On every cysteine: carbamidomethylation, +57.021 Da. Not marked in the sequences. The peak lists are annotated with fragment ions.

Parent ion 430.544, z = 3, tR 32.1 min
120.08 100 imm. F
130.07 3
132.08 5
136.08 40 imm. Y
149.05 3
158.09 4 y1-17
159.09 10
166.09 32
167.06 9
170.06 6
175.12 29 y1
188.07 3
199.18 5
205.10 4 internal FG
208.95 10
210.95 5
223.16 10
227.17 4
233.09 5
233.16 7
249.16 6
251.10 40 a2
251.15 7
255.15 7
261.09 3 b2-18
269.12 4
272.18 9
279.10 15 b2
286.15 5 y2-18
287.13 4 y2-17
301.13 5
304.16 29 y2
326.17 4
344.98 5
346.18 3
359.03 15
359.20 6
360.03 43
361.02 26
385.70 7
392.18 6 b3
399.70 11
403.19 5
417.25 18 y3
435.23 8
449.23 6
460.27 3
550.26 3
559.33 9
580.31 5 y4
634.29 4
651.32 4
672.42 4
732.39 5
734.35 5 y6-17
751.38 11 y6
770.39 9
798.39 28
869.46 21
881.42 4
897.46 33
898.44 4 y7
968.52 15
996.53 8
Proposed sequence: DYIFGNYIER
P(correct): 99%
Modified residues: none | Elemental formula: C60H84N14O18 | Monoisotopic mass: 1288.6088 Da | Intensity explained: 42% | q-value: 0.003 | From protein: Inter-alpha-trypsin inhibitor heavy chain H3 (ITIH3, Q06033) | Location: 547-556 | Precursor neutral mass: 1288.610 Da | Stretches of unproven order: D1-Y2, G5-N6

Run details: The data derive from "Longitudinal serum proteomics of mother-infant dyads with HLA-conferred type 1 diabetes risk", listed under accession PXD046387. Sample origin: Homo sapiens. Sample conditions: material: serum; clinical group: HLA-conferred type 1 diabetes risk; time: time of delivery. Proteolysis: trypsin. Run on Q Exactive HF, fragmented with HCD.